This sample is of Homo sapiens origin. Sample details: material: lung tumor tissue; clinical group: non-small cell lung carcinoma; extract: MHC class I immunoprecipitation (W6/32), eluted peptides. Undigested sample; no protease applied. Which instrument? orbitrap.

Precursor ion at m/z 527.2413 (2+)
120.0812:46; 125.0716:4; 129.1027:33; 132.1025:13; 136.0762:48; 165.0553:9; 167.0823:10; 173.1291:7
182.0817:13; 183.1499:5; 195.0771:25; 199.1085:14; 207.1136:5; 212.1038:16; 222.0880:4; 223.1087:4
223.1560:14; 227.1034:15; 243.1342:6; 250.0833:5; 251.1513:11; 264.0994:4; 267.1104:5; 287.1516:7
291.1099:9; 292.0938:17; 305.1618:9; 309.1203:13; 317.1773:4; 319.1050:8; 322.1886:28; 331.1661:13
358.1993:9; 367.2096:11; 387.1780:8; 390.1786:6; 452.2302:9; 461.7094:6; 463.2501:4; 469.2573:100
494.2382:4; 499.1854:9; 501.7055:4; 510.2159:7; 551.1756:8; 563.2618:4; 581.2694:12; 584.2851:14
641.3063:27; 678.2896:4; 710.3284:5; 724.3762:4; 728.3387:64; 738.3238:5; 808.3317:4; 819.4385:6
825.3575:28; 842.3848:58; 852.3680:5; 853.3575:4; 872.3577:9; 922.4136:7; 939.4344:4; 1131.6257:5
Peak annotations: y2+ +RF = 322.19; y3+ +F = 469.26; y4+ +D = 584.29; y5+ +G = 641.31; y6+ +S = 728.34; y7+ +N = 842.38; y8+ +P = 939.43; b2+ +NP = 212.10; y2-NH3+ = 305.16; y3-NH3+ = 452.23; y6-H2O+ = 710.33; y7-NH3+ = 825.36; y8-NH3+ = 922.41; y8-NH3++ = 461.71; b2-NH3+ = 195.08; b3-NH3+ = 309.12; Imm-F = 120.08
Proposed peptide: NPNSGDFRF
Match confidence: very strong, 99%
Could also be: none found
Monoisotopic mass: 1052.4676 Da
Precursor neutral mass: 1052.468 Da
Order not fixed by the main ion series: R8-F9